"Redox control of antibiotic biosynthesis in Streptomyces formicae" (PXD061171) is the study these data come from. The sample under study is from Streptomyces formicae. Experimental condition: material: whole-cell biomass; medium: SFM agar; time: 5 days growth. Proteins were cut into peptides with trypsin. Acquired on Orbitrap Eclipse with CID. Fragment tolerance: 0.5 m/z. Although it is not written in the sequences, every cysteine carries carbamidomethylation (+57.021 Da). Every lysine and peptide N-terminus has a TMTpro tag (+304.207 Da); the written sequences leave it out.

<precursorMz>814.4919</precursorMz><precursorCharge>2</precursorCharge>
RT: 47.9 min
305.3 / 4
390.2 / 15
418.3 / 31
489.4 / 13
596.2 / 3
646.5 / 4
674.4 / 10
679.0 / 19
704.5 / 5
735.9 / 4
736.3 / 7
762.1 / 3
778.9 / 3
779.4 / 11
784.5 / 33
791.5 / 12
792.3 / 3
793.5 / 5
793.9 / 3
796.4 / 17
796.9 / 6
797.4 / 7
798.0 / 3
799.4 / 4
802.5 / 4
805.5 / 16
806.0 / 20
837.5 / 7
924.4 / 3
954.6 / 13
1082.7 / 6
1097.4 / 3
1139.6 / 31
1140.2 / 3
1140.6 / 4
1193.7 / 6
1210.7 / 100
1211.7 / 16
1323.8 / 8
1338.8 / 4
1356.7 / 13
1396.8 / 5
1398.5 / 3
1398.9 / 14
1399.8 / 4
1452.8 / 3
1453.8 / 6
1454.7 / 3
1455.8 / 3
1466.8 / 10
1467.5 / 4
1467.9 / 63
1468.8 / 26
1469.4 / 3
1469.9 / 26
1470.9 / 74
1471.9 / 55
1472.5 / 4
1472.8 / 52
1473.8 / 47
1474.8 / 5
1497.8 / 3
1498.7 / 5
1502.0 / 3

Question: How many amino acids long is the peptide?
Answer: 9 residues.

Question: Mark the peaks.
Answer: y3 = 704.5, y4 = 791.5, y5 = 954.6, y6 = 1082.7, y7 = 1139.6, y8 = 1210.7, b1 = 418.3, b2 = 489.4, b4 = 674.4, b5 = 837.5, b6 = 924.4, b7 = 1356.7, b7 2+ = 679.0, b8 = 1453.8, y8-NH3 = 1193.7, b7-H2O = 1338.8, a1 = 390.2, a4 = 646.5, precursor-H2O 2+ = 805.5, y8 iso1 = 1211.7, b8 iso1 = 1454.7

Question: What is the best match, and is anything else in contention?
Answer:
1. IAGQYSKPR - near certain